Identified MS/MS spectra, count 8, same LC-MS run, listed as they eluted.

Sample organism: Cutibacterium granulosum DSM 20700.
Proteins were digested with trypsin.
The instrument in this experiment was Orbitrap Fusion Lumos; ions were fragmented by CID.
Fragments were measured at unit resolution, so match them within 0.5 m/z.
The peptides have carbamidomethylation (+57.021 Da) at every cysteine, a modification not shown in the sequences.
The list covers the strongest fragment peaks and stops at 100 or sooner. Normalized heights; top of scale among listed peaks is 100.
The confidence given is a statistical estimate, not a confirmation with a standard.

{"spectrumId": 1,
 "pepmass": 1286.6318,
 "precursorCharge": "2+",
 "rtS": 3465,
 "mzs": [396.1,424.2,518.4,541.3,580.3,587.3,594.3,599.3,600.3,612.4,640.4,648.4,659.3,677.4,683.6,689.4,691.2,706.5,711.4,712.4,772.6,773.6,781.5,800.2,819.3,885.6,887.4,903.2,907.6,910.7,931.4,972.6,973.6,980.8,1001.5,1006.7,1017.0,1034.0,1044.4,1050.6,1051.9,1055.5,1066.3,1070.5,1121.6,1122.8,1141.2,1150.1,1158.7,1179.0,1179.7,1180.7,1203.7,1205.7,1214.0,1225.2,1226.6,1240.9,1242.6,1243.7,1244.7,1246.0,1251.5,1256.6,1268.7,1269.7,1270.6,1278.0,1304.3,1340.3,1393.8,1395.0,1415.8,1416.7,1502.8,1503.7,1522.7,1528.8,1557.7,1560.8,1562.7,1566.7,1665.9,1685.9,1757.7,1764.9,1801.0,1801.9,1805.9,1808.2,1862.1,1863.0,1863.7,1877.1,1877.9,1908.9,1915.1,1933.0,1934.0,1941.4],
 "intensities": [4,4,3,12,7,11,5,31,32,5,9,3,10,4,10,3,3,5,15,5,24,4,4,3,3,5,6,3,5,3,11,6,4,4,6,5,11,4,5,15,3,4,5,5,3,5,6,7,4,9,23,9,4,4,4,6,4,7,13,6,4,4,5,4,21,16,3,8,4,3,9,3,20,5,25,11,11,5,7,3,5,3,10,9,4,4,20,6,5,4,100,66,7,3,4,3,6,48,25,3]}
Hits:
* SGAPEVVAPVYSHVEYDIVAGEQR (90%)
Ions assigned:
424.2	b_5-H2O
541.3	b_6
612.4	a_7
640.4	b_7
659.3	y_6
683.6	a_8
711.4	b_8
712.4	b_8 M+1
772.6	y_7
773.6	y_7 M+1
887.4	y_8
907.6	b_10
1017.0	y_18(2+)
1050.6	y_9
1066.3	y_19(2+)
1179.7	y_10
1180.7	y_10 M+1
1278.0	p-H2O(2+)
1393.8	b_14
1415.8	y_12
1416.7	y_12 M+1
1502.8	y_13
1503.7	y_13 M+1
1665.9	y_14
1685.9	b_16
1764.9	y_15
1801.0	b_17
1801.9	b_17 M+1
1862.1	y_16
1863.0	y_16 M+1
1915.1	y_17-H2O
1933.0	y_17
1934.0	y_17 M+1

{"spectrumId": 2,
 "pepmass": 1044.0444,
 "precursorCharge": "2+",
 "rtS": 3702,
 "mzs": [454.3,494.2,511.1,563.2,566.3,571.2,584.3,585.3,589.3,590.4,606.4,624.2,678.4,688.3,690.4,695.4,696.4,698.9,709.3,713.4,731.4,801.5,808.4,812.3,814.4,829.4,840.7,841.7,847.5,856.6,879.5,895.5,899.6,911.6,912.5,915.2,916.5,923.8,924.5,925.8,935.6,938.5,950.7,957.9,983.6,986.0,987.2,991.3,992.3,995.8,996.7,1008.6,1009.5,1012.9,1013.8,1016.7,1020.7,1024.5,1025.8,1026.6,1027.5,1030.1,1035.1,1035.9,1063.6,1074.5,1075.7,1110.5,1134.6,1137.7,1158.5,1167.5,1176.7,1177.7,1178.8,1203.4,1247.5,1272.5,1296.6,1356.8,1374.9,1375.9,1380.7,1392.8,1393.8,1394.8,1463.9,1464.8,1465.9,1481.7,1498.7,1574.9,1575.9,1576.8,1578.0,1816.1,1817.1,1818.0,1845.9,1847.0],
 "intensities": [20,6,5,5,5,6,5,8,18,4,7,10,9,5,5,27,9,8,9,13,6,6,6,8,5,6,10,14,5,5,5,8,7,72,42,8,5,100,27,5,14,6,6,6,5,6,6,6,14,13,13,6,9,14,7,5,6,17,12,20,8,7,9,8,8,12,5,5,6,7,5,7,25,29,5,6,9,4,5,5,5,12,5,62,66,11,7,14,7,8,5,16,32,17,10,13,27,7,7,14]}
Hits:
* LQPGDIAPGTLLPTPDNDPR (99%)
Ions assigned:
494.2	b_5-NH3
606.4	b_6-H2O
624.2	b_6
678.4	b_7-NH3
695.4	b_7
696.4	b_7 M+1
713.4	y_6
814.4	y_7
911.6	y_8
912.5	y_8 M+1
923.8	y_18(2+)
950.7	b_10
1024.5	y_9
1035.1	p-H2O(2+)
1063.6	b_11
1137.7	y_10
1176.7	b_12
1356.8	b_14-H2O
1375.9	y_13-NH3
1392.8	y_13
1393.8	y_13 M+1
1463.9	y_14
1816.1	b_18
1845.9	y_18

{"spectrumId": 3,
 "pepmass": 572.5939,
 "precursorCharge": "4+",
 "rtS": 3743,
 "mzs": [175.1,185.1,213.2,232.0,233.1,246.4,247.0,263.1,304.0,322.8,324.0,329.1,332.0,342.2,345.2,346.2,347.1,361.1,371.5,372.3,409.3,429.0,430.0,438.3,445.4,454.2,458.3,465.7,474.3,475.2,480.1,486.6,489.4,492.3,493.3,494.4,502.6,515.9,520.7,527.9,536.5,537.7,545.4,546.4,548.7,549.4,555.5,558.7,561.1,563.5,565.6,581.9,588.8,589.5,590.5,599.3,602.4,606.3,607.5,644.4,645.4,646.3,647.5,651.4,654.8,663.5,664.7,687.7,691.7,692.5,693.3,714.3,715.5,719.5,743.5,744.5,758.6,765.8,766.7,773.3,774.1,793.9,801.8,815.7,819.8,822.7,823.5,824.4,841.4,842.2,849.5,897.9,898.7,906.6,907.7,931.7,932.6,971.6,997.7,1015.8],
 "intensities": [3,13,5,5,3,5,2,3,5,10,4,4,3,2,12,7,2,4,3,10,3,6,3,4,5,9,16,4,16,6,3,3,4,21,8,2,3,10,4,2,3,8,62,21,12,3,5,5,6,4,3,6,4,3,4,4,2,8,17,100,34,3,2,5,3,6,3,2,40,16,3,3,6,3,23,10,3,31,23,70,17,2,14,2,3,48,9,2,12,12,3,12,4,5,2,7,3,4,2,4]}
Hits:
* VLIHDAVRPLVPAYVVADVIK (99%)
Ions assigned:
185.1	a_2
213.2	b_2
322.8	y_6(2+)
372.3	y_7(2+) or b_10(3+)
474.3	y_4
475.2	y_4 M+1
515.9	b_14(3+)
537.7	y_10(2+)
545.4	y_5
546.4	y_5 M+1
548.7	b_15(3+) or b_10-H2O(2+)
607.5	b_11(2+)
644.4	y_6
645.4	y_6 M+1
691.7	b_13(2+)
743.5	y_7
744.5	y_7 M+1
773.3	b_14(2+)
822.7	b_15(2+)
906.6	y_8

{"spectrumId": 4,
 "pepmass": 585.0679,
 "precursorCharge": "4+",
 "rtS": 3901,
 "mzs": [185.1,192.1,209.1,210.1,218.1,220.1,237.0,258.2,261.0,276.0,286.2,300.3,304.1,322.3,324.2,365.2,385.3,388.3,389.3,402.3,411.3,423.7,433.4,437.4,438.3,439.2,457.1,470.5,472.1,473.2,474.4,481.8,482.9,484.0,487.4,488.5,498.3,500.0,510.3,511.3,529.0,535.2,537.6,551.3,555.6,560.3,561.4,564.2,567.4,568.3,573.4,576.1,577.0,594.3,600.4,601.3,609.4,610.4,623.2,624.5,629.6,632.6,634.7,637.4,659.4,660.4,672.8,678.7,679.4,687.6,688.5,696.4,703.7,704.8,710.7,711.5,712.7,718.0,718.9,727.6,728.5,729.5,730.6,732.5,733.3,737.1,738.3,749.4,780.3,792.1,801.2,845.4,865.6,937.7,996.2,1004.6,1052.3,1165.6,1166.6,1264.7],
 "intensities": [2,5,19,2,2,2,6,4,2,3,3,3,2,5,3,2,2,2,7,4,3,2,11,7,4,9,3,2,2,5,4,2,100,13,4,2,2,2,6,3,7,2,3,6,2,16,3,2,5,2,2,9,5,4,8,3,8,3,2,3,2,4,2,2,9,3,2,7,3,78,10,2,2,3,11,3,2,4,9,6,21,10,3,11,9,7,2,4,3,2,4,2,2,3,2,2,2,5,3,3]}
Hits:
* AHIDNWHSLIADVHQLVGIAK (99%)
Ions assigned:
209.1	b_2
322.3	b_3
388.3	y_4
433.4	y_8(2+)
482.9	y_9(2+)
487.4	y_5
551.3	b_5
576.1	y_11(2+)
594.3	b_10(2+)
600.4	y_6
601.3	y_6 M+1
632.6	y_12(2+)
687.6	b_12(2+)
710.7	y_19(3+)
711.5	y_7-NH3
728.5	y_7
729.5	y_7 M+1
732.5	y_14(2+)
801.2	y_15(2+)
865.6	y_8

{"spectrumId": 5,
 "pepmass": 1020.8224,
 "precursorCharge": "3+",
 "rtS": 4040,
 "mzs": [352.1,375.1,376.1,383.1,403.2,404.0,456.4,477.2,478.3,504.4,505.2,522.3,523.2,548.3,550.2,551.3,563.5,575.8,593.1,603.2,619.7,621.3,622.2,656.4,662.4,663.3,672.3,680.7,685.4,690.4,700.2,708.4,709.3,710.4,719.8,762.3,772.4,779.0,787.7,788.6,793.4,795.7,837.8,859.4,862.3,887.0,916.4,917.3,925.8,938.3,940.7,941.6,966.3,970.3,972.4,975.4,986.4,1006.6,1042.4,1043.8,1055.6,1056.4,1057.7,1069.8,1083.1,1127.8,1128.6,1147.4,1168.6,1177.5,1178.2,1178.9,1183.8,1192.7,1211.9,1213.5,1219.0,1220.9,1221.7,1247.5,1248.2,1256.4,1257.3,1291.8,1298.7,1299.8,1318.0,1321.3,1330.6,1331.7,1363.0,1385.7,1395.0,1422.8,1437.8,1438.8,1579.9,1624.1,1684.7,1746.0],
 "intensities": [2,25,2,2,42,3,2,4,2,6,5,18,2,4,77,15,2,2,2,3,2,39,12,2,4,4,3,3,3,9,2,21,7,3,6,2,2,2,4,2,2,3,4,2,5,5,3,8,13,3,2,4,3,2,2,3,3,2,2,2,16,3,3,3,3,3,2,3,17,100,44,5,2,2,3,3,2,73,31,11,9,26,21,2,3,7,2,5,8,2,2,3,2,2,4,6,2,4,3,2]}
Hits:
* [-17.0265]-QGAYFASPCFVQFHPTALPVSSHWQSK (99%)
Ions assigned:
375.1	a_4
403.2	b_4
404.0	b_4 M+1
522.3	a_5
548.3	y_4
550.2	b_5
551.3	b_5 M+1
603.2	b_6-H2O
621.3	b_6
622.2	b_6 M+1
685.4	y_5
690.4	b_7-H2O
708.4	b_7
709.3	b_7 M+1
772.4	y_6
859.4	y_7
925.8	y_16(2+)
1055.6	y_9
1056.4	y_9 M+1
1168.6	y_10
1177.5	y_20(2+)
1220.9	y_21(2+)
1221.7	y_11-H2O
1248.2	b_23-H2O(2+)
1256.4	y_22(2+)
1437.8	y_13

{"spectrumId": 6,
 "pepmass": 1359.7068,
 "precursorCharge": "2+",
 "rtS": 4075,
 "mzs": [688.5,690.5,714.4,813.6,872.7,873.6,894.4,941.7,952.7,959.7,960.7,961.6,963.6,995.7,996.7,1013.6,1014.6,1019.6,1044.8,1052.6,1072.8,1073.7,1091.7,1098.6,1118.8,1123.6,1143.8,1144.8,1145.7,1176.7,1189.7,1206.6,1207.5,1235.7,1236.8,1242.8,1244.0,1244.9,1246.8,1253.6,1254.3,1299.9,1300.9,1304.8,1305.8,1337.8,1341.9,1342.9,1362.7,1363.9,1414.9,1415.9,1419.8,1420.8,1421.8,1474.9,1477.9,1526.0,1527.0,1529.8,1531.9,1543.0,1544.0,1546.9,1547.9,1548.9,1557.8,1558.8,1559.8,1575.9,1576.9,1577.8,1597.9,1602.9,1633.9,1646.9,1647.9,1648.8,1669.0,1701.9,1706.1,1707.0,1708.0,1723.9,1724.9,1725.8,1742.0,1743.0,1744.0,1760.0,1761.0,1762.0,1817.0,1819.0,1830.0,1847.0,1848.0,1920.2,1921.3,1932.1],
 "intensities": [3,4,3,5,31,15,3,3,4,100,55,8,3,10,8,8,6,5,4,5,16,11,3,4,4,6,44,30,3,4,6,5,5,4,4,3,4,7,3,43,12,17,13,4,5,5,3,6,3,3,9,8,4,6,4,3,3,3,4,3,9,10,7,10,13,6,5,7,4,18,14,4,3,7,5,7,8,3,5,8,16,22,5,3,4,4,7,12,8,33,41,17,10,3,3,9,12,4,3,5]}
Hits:
* NVPVGATCTIYQDGVAISPSTLDIVK (99%)
Ions assigned:
688.5	y_6
872.7	y_8
873.6	y_8 M+1
941.7	y_9-H2O
959.7	y_9
960.7	y_9 M+1
995.7	b_10-H2O
1013.6	b_10
1014.6	b_10 M+1
1072.8	y_10
1073.7	y_10 M+1
1143.8	y_11
1144.8	y_11 M+1
1176.7	b_11
1242.8	y_12
1253.6	y_24(2+)
1299.9	y_13
1300.9	y_13 M+1
1304.8	b_12
1414.9	y_14
1415.9	y_14 M+1
1419.8	b_13
1526.0	y_15-NH3
1543.0	y_15
1544.0	y_15 M+1
1547.9	a_15
1557.8	b_15-H2O
1558.8	b_15-NH3
1559.8	b_15-NH3 M+1
1575.9	b_15
1576.9	b_15 M+1
1646.9	b_16
1647.9	b_16 M+1
1706.1	y_16
1742.0	b_17-H2O
1743.0	b_17-NH3
1744.0	b_17-NH3 M+1
1760.0	b_17
1761.0	b_17 M+1
1830.0	b_18-NH3
1847.0	b_18
1848.0	b_18 M+1
1920.2	y_18
1921.3	y_18 M+1

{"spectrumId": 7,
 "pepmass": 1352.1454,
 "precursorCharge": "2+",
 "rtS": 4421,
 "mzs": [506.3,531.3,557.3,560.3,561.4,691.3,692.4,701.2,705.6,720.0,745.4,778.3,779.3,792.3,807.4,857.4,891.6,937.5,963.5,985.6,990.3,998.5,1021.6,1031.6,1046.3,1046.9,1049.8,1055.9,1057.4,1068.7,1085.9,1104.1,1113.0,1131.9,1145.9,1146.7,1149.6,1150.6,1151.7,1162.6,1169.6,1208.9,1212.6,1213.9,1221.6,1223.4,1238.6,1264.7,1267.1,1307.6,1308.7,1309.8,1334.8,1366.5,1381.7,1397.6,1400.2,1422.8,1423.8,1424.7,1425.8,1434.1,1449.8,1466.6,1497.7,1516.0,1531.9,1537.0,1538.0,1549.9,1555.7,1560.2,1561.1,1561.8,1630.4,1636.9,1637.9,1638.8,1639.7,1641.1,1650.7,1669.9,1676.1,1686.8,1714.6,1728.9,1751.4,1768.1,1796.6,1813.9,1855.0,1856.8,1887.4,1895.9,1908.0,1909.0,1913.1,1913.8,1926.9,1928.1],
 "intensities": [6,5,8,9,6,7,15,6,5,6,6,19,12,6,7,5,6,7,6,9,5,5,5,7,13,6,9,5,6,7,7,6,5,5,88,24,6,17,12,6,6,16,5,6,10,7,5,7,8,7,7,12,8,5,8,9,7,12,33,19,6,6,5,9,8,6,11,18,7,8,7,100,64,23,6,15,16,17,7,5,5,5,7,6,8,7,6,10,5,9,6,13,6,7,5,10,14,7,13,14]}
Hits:
* VYVSLETGSMTIDSAEEISMDAINK (90%)
Ions assigned:
560.3	y_5
778.3	y_7
779.3	y_7 M+1
891.6	y_8
1149.6	y_10
1150.6	b_11-H2O
1151.7	b_11-H2O M+1
1221.6	y_23(2+)
1307.6	y_12
1308.7	y_12 M+1
1422.8	y_13
1537.0	b_15-H2O
1538.0	b_15-H2O M+1
1636.9	y_15
1637.9	y_15 M+1
1768.1	y_16
1855.0	y_17
1908.0	b_18-H2O

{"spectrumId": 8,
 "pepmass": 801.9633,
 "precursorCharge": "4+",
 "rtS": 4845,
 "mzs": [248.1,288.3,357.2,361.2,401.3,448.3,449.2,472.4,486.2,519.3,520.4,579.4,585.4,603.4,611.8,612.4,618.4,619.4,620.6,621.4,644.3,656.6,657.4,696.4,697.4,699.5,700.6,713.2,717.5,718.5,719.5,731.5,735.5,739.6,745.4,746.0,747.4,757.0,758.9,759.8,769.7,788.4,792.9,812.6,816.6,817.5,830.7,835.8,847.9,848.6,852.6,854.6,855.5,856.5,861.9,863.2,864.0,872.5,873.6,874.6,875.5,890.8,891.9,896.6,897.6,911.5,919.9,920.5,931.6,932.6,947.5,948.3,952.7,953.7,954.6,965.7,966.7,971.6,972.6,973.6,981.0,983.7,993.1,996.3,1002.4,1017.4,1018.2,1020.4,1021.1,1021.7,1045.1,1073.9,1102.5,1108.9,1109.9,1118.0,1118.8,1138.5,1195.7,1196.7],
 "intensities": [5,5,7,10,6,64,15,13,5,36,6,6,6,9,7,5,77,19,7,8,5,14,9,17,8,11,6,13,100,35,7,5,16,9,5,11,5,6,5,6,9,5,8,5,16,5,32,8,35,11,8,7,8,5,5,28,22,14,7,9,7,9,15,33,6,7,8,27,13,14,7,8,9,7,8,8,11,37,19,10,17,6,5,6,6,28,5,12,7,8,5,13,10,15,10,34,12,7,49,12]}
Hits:
* VPFVVDNTVPTAALIRPLELGADVVVASLTK (99%)
Ions assigned:
248.1	y_2
361.2	y_3
448.3	y_4
449.2	y_4 M+1
519.3	y_5
520.4	y_5 M+1
618.4	y_6
619.4	y_6 M+1
699.5	y_7-H2O
700.6	y_7-H2O M+1
713.2	y_21(3+) or b_14(2+)
717.5	y_7
718.5	y_7 M+1
769.7	b_15(2+)
816.6	y_8
817.5	y_8 M+1
847.9	b_16(2+)
854.6	b_8-H2O
855.5	b_8-NH3
856.5	b_8-NH3 M+1
872.5	b_8
873.6	b_8 M+1
931.6	y_9
947.5	y_18(2+)
952.7	b_18(2+)
971.6	b_9
972.6	b_9 M+1
1017.4	b_19(2+)
1073.9	b_20(2+)
1108.9	y_22-H2O(2+)
1118.0	y_22(2+)
1195.7	b_23(2+)